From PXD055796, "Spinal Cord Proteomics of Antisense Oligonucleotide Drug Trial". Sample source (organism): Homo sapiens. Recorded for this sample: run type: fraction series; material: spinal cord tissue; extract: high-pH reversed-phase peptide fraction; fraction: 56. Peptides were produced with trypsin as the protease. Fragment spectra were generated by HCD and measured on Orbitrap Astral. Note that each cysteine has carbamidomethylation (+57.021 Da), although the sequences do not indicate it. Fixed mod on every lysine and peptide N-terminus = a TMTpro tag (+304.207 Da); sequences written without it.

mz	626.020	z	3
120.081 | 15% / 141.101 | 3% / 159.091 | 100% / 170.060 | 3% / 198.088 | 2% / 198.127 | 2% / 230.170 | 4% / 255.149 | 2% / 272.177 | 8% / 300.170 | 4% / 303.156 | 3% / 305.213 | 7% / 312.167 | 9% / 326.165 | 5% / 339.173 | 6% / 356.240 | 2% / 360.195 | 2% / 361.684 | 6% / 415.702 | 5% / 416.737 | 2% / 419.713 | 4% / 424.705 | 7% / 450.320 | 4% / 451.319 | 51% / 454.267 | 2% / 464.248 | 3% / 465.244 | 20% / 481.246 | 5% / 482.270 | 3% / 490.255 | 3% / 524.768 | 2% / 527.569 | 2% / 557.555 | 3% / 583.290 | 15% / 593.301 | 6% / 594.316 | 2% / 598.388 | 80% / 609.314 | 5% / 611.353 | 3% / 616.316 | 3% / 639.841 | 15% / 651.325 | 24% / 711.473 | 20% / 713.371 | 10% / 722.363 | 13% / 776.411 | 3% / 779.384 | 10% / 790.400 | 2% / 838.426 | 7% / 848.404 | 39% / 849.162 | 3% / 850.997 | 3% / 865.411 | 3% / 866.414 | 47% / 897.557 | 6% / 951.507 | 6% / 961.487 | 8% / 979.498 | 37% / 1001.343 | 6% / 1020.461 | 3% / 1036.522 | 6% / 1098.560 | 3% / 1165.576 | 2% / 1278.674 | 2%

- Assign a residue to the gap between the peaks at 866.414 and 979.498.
  The spacing comes out at 113.084. That corresponds to leucine or isoleucine (L/I), residue mass 113.084.

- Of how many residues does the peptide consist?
  10 residues long.

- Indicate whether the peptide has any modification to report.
  No modifications to list.

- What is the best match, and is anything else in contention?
  * CWAGSLWLFK (firm)

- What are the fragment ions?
  Imm-F 120.081; Imm-W 159.091; LW-CO internal 272.177; LW internal 300.170; whole tag 305.213; y3 2+ 356.240; y1 451.319; b1 465.244; y2 598.388; b2 651.325; y3 711.473; b3 722.363; b4 779.384; a5 838.426; b5-H2O 848.404; b5 866.414; y4 897.557; a6 951.507; b6-H2O 961.487; b6 979.498; b7 1165.576; b8 1278.674

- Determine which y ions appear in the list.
  y1, y2, y3 and y4.

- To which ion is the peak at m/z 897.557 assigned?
  The identity of the m/z 897.557 peak is y4: the last 4 residues (WLFK), charge 1+.

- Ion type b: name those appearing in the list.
  b1, b2, b3, b4, b5, b6, b7 and b8.

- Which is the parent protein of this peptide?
  Methylosome protein WDR77 (WDR77, Q9BQA1), residues 53 to 62.